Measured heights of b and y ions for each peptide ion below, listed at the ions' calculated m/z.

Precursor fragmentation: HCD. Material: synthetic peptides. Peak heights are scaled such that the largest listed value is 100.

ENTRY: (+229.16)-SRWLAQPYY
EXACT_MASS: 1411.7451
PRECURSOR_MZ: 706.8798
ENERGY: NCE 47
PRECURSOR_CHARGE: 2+
| peak_mz | Int. | assignment |
| :-: | :-: | :-: |
| 182.081 | 33 | y_1 |
| 317.202 | 36 | b_1 |
| 345.145 | 45 | y_2 |
| 386.737 | 42 | b_4²⁺ |
| 422.256 | 27 | b_5²⁺ |
| 442.197 | 6 | y_3 |
| 473.303 | 100 | b_2 |
| 486.285 | 21 | b_6²⁺ |
| 659.383 | 39 | b_3 |
| 772.467 | 76 | b_4 |
| 843.504 | 97 | b_5 |
| 971.562 | 27 | b_6 |

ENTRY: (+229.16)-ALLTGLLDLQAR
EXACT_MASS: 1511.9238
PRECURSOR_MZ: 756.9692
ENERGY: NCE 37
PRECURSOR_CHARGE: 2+
| peak_mz | Int. | assignment |
| :-: | :-: | :-: |
| 175.119 | 29 | y_1 |
| 246.156 | 5 | y_2 |
| 301.207 | 51 | b_1 |
| 374.215 | 5 | y_3 |
| 414.291 | 54 | b_2 |
| 487.299 | 100 | y_4 |
| 527.375 | 37 | b_3 |
| 602.326 | 7 | y_5 |
| 628.423 | 20 | b_4 |
| 685.445 | 27 | b_5 |
| 715.410 | 7 | y_6 |
| 798.529 | 29 | b_6 |
| 828.494 | 5 | y_7 |
| 885.515 | 22 | y_8 |
| 911.613 | 12 | b_7 |
| 986.563 | 34 | y_9 |
| 1026.640 | 56 | b_8 |
| 1099.647 | 27 | y_10 |
| 1139.724 | 7 | b_9 |
| 1212.731 | 24 | y_11 |
| 1267.782 | 5 | b_10 |
| 1338.819 | 7 | b_11 |

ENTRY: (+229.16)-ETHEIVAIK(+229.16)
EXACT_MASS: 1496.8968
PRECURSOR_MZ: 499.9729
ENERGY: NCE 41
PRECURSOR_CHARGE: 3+
| peak_mz | Int. | assignment |
| :-: | :-: | :-: |
| 299.163 | 96 | b_3²⁺ |
| 359.213 | 29 | b_1 |
| 363.685 | 100 | b_4²⁺ |
| 376.276 | 85 | y_1 |
| 420.227 | 15 | b_5²⁺ |
| 460.260 | 75 | b_2 |
| 489.360 | 49 | y_2 |
| 560.397 | 65 | y_3 |
| 597.319 | 58 | b_3 |
| 659.465 | 34 | y_4 |
| 726.362 | 33 | b_4 |
| 772.549 | 5 | y_5 |
| 839.446 | 3 | b_5 |

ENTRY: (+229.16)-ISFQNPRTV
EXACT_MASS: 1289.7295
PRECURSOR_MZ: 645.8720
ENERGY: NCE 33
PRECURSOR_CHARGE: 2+
| peak_mz | Int. | assignment |
| :-: | :-: | :-: |
| 343.254 | 67 | b_1 |
| 472.288 | 33 | y_4 |
| 536.809 | 100 | b_7²⁺ |
| 705.413 | 67 | b_4 |
| 819.456 | 100 | b_5 |
| 948.490 | 100 | y_8 |